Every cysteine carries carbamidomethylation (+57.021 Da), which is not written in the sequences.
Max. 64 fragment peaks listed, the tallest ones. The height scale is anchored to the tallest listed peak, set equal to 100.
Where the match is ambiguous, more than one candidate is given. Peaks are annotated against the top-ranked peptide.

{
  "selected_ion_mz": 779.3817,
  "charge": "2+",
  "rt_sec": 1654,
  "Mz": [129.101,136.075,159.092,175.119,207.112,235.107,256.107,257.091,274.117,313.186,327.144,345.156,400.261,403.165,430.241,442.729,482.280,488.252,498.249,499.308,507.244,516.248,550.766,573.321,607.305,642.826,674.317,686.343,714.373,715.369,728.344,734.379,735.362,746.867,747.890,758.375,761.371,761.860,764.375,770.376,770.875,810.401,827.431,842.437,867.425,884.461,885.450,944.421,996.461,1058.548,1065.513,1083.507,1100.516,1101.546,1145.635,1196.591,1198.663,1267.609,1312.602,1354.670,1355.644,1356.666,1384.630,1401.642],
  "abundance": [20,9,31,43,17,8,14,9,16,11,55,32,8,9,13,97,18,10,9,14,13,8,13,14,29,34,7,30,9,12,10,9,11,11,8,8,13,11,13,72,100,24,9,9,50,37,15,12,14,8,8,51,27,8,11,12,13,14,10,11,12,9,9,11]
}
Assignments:
y1	175.12
y4	499.31
y7	827.43
y8	884.46
y8++	442.73
y9++	507.24
y10	1100.52
y10++	550.77
y11++	607.31
y12++	642.83
y13++	686.34
b2	274.12
b3	345.16
b6	674.32
b12	1312.60
y4-NH3	482.28
y7-NH3	810.40
y8-NH3	867.43
y9-NH3	996.46
y9-H2O++	498.25
y10-NH3	1083.51
y11-NH3	1196.59
y12-NH3	1267.61
y13-NH3	1354.67
b2-H2O	256.11
b3-H2O	327.14
p-H2O++	770.38
p-NH3++	770.88
imm(W)	159.09
Peptide call: WSALSEGPCAPRAR
Assignment confidence: 99%
PTMs: only the fixed ones
Chemical formula: C66H104N22O20S
Intensity explained: 70%
Backbone bonds with an ion: 10 of 13
Stretches of unproven order: P8-A10, P11-R12

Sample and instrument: Sample details: run type: standard. The technique used to fragment the peptides was HCD. These are synthetic peptides, not a digest.